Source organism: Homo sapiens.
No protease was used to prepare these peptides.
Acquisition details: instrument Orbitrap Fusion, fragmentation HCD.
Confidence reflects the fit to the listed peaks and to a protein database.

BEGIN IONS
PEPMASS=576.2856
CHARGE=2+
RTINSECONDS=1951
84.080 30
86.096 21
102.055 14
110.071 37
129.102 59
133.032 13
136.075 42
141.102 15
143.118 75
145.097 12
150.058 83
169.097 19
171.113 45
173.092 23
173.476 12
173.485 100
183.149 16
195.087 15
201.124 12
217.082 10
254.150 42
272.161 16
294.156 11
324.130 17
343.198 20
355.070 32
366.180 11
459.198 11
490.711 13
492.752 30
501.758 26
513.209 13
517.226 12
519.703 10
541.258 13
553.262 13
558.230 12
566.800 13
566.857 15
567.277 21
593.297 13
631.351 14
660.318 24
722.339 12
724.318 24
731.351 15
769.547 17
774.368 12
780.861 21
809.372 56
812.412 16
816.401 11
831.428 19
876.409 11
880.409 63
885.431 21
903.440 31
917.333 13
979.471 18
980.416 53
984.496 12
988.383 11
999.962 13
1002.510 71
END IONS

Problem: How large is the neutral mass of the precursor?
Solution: Using (m/z − 1.00728) × 2, the mass is 1150.557 Da.

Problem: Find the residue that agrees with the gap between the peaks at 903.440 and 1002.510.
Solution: The interval measures 99.070 and matches valine (V), residue mass 99.068.

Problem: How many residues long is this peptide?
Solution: 11 amino acid residues.

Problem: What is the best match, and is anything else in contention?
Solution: ATVASEKESVM
Assignment confidence: confident

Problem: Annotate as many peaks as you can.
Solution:
| m/z | ion |
|---|---|
| 150.058 | y(1) |
| 1002.510 | b(10) |
| 880.409 | y(8) |
| 809.372 | y(7) |
| 254.150 | b(3)-H2O |
| 903.440 | b(9) |
| 84.080 | imm(K-NH3) |
| 492.752 | b(10)-H2O++ |
| 501.758 | b(10)++ |
| 173.092 | b(2) |
| 885.431 | b(9)-H2O |
| 567.277 | p-H2O++ |
| 343.198 | b(4) |
| 979.471 | y(9) |
| 272.161 | b(3) |
| 102.055 | imm(E) |
| 593.297 | y(5) |
| 541.258 | b(6)-H2O |
| 984.496 | b(10)-H2O |
| 722.339 | y(6) |
| 145.097 | a(2) |

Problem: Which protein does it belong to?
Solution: Neutral amino acid transporter B(0) (SLC1A5, Q15758), residues 531 to 541.

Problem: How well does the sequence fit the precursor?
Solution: With a calculated m/z of 576.2843, the error comes to +2.3 ppm.